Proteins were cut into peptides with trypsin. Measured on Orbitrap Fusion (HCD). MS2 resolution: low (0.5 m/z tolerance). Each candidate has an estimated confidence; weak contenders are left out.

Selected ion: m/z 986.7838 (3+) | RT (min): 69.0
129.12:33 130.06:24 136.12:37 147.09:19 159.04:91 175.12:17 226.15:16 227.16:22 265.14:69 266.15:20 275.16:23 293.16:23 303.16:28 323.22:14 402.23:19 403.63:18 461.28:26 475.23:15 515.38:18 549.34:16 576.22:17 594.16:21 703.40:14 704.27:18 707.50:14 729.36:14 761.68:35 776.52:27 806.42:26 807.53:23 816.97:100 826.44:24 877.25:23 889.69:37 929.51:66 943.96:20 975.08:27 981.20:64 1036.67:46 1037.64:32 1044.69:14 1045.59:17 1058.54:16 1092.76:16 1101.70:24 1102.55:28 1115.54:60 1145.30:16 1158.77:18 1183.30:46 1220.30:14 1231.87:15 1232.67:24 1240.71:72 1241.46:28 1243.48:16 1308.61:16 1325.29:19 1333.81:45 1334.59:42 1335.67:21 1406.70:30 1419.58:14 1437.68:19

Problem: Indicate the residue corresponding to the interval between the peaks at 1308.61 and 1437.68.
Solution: It works out to 129.07, which fits glutamate (E) (residue mass 129.04).

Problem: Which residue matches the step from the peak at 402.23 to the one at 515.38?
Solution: The match is leucine or isoleucine (L/I): gap 113.15, residue mass 113.08.

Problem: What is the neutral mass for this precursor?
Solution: 2957.330 Da, found by subtracting 1.00728 from the m/z and multiplying the difference by 3.

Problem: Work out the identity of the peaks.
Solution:
y1-H2O	129.12
imm(Y)	136.12
y1	147.09
imm(W)	159.04
a2	265.14
b2-H2O	275.16
b2	293.16
y2	303.16
y3	402.23
y6 2+	403.63
y7 2+ or b3-H2O	461.28
y4	515.38
b4-H2O	576.22
b4	594.16
y12 2+	761.68
y6	806.42
y21 3+	889.69
y22 3+	943.96
y8	1036.67
y8 isotope	1037.64
y18 2+	1101.70
b18 2+	1158.77
y19 2+	1183.30
y20 2+	1240.71
b10	1308.61
y21 2+	1333.81
b22 2+	1406.70
b11-H2O	1419.58
b11	1437.68

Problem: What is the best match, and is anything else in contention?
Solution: EYWDYESHVVEWGNQDDYQLVRK, probability 99%

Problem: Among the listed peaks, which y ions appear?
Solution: y1, y2, y3, y4, y6, y8, y12, y18, y19, y20, y21 and y22.